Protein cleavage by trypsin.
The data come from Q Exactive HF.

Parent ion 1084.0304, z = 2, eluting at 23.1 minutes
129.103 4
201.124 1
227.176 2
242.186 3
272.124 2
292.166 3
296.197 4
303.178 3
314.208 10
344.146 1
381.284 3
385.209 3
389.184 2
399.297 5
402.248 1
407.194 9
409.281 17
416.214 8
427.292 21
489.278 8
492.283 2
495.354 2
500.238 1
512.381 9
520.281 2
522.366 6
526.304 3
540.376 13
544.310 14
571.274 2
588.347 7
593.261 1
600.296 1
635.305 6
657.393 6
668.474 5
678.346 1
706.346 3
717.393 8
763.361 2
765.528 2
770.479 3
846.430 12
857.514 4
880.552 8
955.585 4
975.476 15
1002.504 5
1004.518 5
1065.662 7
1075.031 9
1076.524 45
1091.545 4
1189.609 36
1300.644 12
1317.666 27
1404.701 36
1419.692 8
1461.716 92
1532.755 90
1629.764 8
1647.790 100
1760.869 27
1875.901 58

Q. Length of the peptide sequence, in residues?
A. Its length is 20 residues.

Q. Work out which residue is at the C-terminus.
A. Arginine, i.e. R.

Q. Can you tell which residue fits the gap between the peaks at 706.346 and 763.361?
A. That is a gap of 57.015, so it matches glycine (G) (residue mass 57.021).

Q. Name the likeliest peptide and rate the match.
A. YKDIDAGSQLTEEEVSVAGR
P(correct): 99%
Could also be: nothing close

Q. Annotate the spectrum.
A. b2 (292.166), y3 (303.178), int DID (344.146), b3-H2O (389.184), y4 (402.248), b3 (407.194), y5 (489.278), a4 (492.283), b4 (520.281), y6 (588.347), b5 (635.305), a6 (678.346), b6 (706.346), y7 (717.393), b7 (763.361), y8 (846.430), y9 (975.476), y19^2+ (1002.504), precursor-H2O^2+ (1075.031), y10 (1076.524), b10 (1091.545), y11 (1189.609), y12-NH3 (1300.644), y12 (1317.666), y13 (1404.701), y14 (1461.716), y15 (1532.755), y16-H2O (1629.764), y16 (1647.790), y17 (1760.869), y18 (1875.901)

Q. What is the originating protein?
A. Lysine--tRNA ligase (PPAR00522_LOCUS17326, A0A7S0YMZ5, Polytomella parva), residues 170 to 189.